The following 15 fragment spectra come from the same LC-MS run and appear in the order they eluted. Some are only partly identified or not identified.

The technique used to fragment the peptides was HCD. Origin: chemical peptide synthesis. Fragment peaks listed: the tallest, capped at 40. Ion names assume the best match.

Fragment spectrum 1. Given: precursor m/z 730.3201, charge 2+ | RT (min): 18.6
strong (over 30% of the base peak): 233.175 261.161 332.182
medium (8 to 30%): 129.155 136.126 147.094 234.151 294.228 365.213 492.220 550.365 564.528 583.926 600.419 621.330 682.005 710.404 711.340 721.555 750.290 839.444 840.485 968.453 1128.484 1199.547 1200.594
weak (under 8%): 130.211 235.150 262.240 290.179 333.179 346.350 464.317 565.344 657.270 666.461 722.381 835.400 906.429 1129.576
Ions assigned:
| m/z | ion |
|---|---|
| 968.453 | y8 |
| 1128.484 | y9 |
| 657.270 | b11 2+ |
Best hit: PYAC[+57.0215]EEC[+57.0215]GKAFK - fairly confident, 90%
Molecular formula: C63H94N16O20S2
Monoisotopic mass: 1458.6272 Da
Error: -1.0 ppm
Bond coverage: 3 of 11

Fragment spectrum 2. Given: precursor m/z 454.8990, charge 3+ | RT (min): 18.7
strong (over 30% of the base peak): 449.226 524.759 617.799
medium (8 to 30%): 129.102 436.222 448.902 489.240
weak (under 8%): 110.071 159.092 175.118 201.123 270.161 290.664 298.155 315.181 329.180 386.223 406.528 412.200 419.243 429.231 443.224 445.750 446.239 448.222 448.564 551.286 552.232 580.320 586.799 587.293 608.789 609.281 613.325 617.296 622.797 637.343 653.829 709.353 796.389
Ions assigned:
| m/z | ion |
|---|---|
| 175.118 | y1 |
| 419.243 | y3 |
| 489.240 | y9 2+ |
| 524.759 | y10 2+ |
| 617.799 | y11 2+ |
| 412.200 | y11 3+ |
| 315.181 | b2 |
| 386.223 | b3 |
| 609.281 | y11-NH3 2+ |
| 298.155 | b2-NH3 |
| 449.226 | prec-NH3 3+ |
| 159.092 | imm. W |
Best hit: KWAGGAGC[+57.0215]RPFR - fairly confident, 90%
Molecular formula: C60H91N21O14S
Monoisotopic mass: 1361.6775 Da
Error: -1.7 ppm
Bond coverage: 5 of 11

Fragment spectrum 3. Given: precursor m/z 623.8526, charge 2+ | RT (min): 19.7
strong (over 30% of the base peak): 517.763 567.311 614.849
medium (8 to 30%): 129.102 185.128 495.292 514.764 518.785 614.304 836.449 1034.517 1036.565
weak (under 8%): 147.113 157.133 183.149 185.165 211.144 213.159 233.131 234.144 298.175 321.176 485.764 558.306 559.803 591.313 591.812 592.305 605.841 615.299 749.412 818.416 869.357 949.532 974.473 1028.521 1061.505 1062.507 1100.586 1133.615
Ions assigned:
| m/z | ion |
|---|---|
| 147.113 | y1 |
| 234.144 | y2 |
| 321.176 | y3 |
| 749.412 | y7 |
| 836.449 | y8 |
| 949.532 | y9 |
| 1036.565 | y10 |
| 518.785 | y10 2+ |
| 1133.615 | y11 |
| 567.311 | y11 2+ |
| 211.144 | b2 |
| 298.175 | b3 |
| 1100.586 | b11 |
| 129.102 | y1-H2O |
| 558.306 | y11-H2O 2+ |
| 183.149 | a2 |
| 614.849 | prec-H2O 2+ |
Best hit: LPSLSKQTASSK - confident, 99%
Molecular formula: C53H95N15O19
Monoisotopic mass: 1245.6929 Da
Error: -1.8 ppm
Bond coverage: 8 of 11

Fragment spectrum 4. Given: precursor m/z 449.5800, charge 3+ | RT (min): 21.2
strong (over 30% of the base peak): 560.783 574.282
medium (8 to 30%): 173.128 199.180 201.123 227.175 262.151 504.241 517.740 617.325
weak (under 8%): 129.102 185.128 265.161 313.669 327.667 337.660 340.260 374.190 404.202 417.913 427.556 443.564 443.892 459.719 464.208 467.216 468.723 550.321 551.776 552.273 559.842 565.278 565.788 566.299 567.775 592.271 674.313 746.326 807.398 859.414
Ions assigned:
| m/z | ion |
|---|---|
| 262.151 | y2 |
| 464.208 | y4 |
| 592.271 | y5 |
| 807.398 | y7 |
| 404.202 | y7 2+ |
| 468.723 | y8 2+ |
| 504.241 | y9 2+ |
| 560.783 | y10 2+ |
| 374.190 | y10 3+ |
| 617.325 | y11 2+ |
| 227.175 | b2 |
| 340.260 | b3 |
| 459.719 | y8-H2O 2+ |
| 551.776 | y10-H2O 2+ |
| 552.273 | y10-NH3 2+ |
| 199.180 | a2 |
| 185.128 | int. IA |
Best hit: LLIAESKQSDSR - confident, 99%
Molecular formula: C56H99N17O21
Monoisotopic mass: 1345.7201 Da
Error: -1.5 ppm
Bond coverage: 8 of 11

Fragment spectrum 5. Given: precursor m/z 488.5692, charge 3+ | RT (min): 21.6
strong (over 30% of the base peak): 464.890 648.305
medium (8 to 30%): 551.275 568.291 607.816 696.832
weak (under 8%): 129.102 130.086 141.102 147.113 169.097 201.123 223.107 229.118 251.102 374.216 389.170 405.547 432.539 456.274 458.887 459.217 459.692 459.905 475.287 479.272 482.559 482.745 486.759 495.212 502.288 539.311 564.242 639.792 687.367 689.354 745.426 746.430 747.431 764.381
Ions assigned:
| m/z | ion |
|---|---|
| 147.113 | y1 |
| 475.287 | y4 |
| 687.367 | y6 |
| 486.759 | y8 2+ |
| 568.291 | y9 2+ |
| 432.539 | y10 3+ |
| 696.832 | y11 2+ |
| 464.890 | y11 3+ |
| 169.097 | b2 |
| 389.170 | b6 2+ |
| 495.212 | b8 2+ |
| 129.102 | y1-H2O |
| 130.086 | y1-NH3 |
| 639.792 | y10-NH3 2+ |
| 141.102 | a2 |
Best hit: APC[+57.0215]YREPDLSQK - confident, 99%
Molecular formula: C62H98N18O21S
Monoisotopic mass: 1462.6875 Da
Error: -1.2 ppm
Bond coverage: 7 of 11

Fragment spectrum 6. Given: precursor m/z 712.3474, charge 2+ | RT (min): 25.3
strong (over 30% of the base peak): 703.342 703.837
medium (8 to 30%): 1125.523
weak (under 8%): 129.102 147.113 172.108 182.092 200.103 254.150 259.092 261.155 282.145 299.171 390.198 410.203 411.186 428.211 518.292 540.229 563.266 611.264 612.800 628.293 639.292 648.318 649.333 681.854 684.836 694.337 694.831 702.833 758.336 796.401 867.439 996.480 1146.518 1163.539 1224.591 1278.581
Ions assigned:
| m/z | ion |
|---|---|
| 147.113 | y1 |
| 261.155 | y2 |
| 390.198 | y3 |
| 518.292 | y4 |
| 649.333 | y5 |
| 796.401 | y6 |
| 867.439 | y7 |
| 996.480 | y8 |
| 1125.523 | y9 |
| 563.266 | y9 2+ |
| 1224.591 | y10 |
| 612.800 | y10 2+ |
| 648.318 | y11 2+ |
| 200.103 | b2 |
| 299.171 | b3 |
| 428.211 | b4 |
| 628.293 | b6 |
| 1163.539 | b10 |
| 639.292 | b11 2+ |
| 129.102 | y1-H2O |
| 182.092 | b2-H2O |
| 282.145 | b3-NH3 |
| 410.203 | b4-H2O |
| 411.186 | b4-NH3 |
| 540.229 | b5-NH3 |
| 611.264 | b6-NH3 |
| 758.336 | b7-NH3 |
| 1146.518 | b10-NH3 |
| 172.108 | a2 |
| 703.342 | prec-H2O 2+ |
| 703.837 | prec-NH3 2+ |
| 259.092 | int. EE |
Best hit: QAVEEAFMKENK - confident, 99%
Molecular formula: C61H98N16O21S
Monoisotopic mass: 1422.6813 Da
Error: -0.7 ppm
Bond coverage: 11 of 11

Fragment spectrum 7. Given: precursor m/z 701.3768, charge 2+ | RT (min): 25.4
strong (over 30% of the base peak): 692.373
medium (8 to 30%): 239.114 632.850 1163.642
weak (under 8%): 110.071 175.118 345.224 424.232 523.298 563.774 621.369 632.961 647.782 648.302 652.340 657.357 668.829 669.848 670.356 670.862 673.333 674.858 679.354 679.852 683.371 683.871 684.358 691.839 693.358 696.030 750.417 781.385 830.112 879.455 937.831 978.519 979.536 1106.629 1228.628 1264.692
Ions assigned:
| m/z | ion |
|---|---|
| 175.118 | y1 |
| 345.224 | y3 |
| 621.369 | y5 |
| 750.417 | y6 |
| 879.455 | y7 |
| 978.519 | y8 |
| 1106.629 | y9 |
| 1163.642 | y10 |
| 1264.692 | y11 |
| 632.850 | y11 2+ |
| 239.114 | b2 |
| 424.232 | b4 |
| 523.298 | b5 |
| 652.340 | b6 |
| 781.385 | b7 |
| 692.373 | prec-H2O 2+ |
| 110.071 | imm. H |
Best hit: HTGKVEELYGLR - confident, 99%
Molecular formula: C62H100N18O19
Monoisotopic mass: 1400.7412 Da
Error: -1.5 ppm
Bond coverage: 9 of 11

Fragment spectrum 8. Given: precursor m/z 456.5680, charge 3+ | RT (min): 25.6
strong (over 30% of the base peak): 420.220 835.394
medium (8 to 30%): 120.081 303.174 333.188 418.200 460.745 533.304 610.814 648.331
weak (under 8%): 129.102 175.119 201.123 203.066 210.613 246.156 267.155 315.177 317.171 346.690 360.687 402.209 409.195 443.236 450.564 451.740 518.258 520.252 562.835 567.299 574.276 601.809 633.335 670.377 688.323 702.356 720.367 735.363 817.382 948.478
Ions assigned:
| m/z | ion |
|---|---|
| 175.119 | y1 |
| 246.156 | y2 |
| 333.188 | y3 |
| 420.220 | y4 |
| 210.613 | y4 2+ |
| 533.304 | y5 |
| 267.155 | y5 2+ |
| 648.331 | y6 |
| 735.363 | y7 |
| 567.299 | y10 2+ |
| 610.814 | y11 2+ |
| 520.252 | b4 |
| 633.335 | b5 |
| 317.171 | b5 2+ |
| 720.367 | b6 |
| 360.687 | b6 2+ |
| 835.394 | b7 |
| 418.200 | b7 2+ |
| 948.478 | b8 |
| 518.258 | b9 2+ |
| 315.177 | y3-H2O |
| 402.209 | y4-H2O |
| 601.809 | y11-H2O 2+ |
| 702.356 | b6-H2O |
| 817.382 | b7-H2O |
| 409.195 | b7-H2O 2+ |
| 450.564 | prec-H2O 3+ |
| 201.123 | int. LS |
| 203.066 | int. SD |
| 120.081 | imm. F |
Best hit: FSRELSDISSAR - confident, 99%
Molecular formula: C57H94N18O21
Monoisotopic mass: 1366.6841 Da
Error: -1.4 ppm
Bond coverage: 10 of 11

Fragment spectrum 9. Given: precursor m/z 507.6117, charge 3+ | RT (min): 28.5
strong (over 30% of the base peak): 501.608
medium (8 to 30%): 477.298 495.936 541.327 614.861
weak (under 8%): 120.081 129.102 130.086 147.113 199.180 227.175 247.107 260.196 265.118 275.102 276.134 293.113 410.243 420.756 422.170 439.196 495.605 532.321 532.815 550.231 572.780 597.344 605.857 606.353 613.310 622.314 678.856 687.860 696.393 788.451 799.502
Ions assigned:
| m/z | ion |
|---|---|
| 147.113 | y1 |
| 260.196 | y2 |
| 420.756 | y7 2+ |
| 477.298 | y8 2+ |
| 541.327 | y9 2+ |
| 614.861 | y10 2+ |
| 410.243 | y10 3+ |
| 696.393 | y11 2+ |
| 293.113 | b2 |
| 687.860 | b11 2+ |
| 129.102 | y1-H2O |
| 130.086 | y1-NH3 |
| 532.321 | y9-H2O 2+ |
| 532.815 | y9-NH3 2+ |
| 605.857 | y10-H2O 2+ |
| 606.353 | y10-NH3 2+ |
| 275.102 | b2-H2O |
| 422.170 | b3-H2O |
| 550.231 | b4-H2O |
| 572.780 | b9-H2O 2+ |
| 622.314 | b10-H2O 2+ |
| 678.856 | b11-H2O 2+ |
| 265.118 | a2 |
| 501.608 | prec-H2O 3+ |
| 276.134 | int. FQ |
| 439.196 | int. YFQ |
| 120.081 | imm. F |
Best hit: EYFQLSRHTVIK - confident, 99%
Molecular formula: C70H109N19O19
Monoisotopic mass: 1519.8147 Da
Error: -0.9 ppm
Bond coverage: 7 of 11

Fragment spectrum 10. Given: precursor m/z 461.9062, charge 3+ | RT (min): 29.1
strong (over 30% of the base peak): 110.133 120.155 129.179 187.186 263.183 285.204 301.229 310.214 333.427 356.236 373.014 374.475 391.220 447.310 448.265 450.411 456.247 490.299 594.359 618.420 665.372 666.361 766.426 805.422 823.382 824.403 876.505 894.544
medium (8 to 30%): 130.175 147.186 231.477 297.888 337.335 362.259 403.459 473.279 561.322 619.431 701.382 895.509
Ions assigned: none
Best hit: KFDVAGTAFHYK - tentative, 60%

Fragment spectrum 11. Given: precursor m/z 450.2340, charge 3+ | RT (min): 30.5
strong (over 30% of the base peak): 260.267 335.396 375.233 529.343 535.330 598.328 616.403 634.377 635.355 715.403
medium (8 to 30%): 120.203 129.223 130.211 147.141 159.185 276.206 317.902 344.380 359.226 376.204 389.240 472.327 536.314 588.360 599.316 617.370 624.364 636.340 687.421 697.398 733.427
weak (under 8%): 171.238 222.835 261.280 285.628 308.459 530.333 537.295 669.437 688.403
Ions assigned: none
Best hit: SRDLGSVVC[+57.0215]DIK - tentative, 60%

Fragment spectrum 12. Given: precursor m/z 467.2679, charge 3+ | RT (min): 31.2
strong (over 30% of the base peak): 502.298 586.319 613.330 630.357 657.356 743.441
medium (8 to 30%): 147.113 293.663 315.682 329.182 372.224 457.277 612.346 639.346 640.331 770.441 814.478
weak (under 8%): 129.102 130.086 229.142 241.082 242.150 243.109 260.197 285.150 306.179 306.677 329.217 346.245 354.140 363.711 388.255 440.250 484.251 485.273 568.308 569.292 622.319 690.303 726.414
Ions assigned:
| m/z | ion |
|---|---|
| 147.113 | y1 |
| 260.197 | y2 |
| 388.255 | y3 |
| 502.298 | y4 |
| 630.357 | y5 |
| 315.682 | y5 2+ |
| 743.441 | y6 |
| 372.224 | y6 2+ |
| 814.478 | y7 |
| 329.217 | b3 |
| 457.277 | b4 |
| 229.142 | b4 2+ |
| 586.319 | b5 |
| 293.663 | b5 2+ |
| 657.356 | b6 |
| 329.182 | b6 2+ |
| 770.441 | b7 |
| 129.102 | y1-H2O |
| 130.086 | y1-NH3 |
| 485.273 | y4-NH3 |
| 613.330 | y5-NH3 |
| 726.414 | y6-NH3 |
| 363.711 | y6-NH3 2+ |
| 440.250 | b4-NH3 |
| 568.308 | b5-H2O |
| 569.292 | b5-NH3 |
| 285.150 | b5-NH3 2+ |
| 639.346 | b6-H2O |
| 640.331 | b6-NH3 |
| 242.150 | int. LQ |
| 243.109 | int. QN |
| 484.251 | int. LQNQ |
Best hit: KSLQEALQNQLK - confident, 99%
Molecular formula: C60H106N18O20
Monoisotopic mass: 1398.7831 Da
Error: -0.9 ppm
Bond coverage: 9 of 11

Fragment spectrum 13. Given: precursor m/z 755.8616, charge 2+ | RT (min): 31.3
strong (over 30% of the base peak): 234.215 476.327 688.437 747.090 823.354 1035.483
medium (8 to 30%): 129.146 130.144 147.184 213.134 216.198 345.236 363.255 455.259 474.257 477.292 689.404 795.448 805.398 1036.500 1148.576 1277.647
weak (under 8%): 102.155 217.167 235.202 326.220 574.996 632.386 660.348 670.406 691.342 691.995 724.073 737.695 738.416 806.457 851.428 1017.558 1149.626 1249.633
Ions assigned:
| m/z | ion |
|---|---|
| 851.428 | y7 |
| 691.342 | y11 2+ |
Best hit: ETSRWYPDLESK - tentative, 60%

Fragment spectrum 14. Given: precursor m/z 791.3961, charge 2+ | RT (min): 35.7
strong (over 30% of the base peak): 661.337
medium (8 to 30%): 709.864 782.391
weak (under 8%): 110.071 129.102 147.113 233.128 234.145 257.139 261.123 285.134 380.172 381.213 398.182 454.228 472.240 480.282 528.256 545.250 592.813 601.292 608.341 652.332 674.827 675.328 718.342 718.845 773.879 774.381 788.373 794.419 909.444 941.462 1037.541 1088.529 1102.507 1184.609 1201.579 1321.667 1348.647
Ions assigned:
| m/z | ion |
|---|---|
| 147.113 | y1 |
| 234.145 | y2 |
| 381.213 | y3 |
| 480.282 | y4 |
| 608.341 | y5 |
| 794.419 | y6 |
| 909.444 | y7 |
| 1037.541 | y8 |
| 1184.609 | y9 |
| 592.813 | y9 2+ |
| 1321.667 | y10 |
| 661.337 | y10 2+ |
| 709.864 | y11 2+ |
| 261.123 | b2 |
| 398.182 | b3 |
| 545.250 | b4 |
| 788.373 | b6 |
| 1102.507 | b8 |
| 1201.579 | b9 |
| 601.292 | b9 2+ |
| 1348.647 | b10 |
| 674.827 | b10 2+ |
| 718.342 | b11 2+ |
| 129.102 | y1-H2O |
| 652.332 | y10-H2O 2+ |
| 380.172 | b3-H2O |
| 233.128 | a2 |
| 782.391 | prec-H2O 2+ |
| 257.139 | int. HF-CO |
| 285.134 | int. HF |
| 528.256 | int. HFKD |
| 110.071 | imm. H |
| 675.328 | b10 2+ iso1 |
| 718.845 | b11 2+ iso1 |
Best hit: YPHFKDWQVFSK - confident, 99%
Molecular formula: C78H104N18O18
Monoisotopic mass: 1580.7776 Da
Error: +0.0 ppm
Bond coverage: 11 of 11

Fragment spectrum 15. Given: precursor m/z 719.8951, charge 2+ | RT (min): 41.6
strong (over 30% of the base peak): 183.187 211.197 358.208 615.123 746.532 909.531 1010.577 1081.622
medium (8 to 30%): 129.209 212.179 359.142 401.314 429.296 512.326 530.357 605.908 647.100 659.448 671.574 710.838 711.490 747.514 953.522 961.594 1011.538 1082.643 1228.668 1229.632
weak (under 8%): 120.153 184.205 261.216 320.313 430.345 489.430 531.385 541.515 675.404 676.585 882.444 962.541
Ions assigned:
| m/z | ion |
|---|---|
| 1228.668 | y10 |
| 358.208 | b3 |
Best hit: PLFATYSGLWRK - tentative, 60%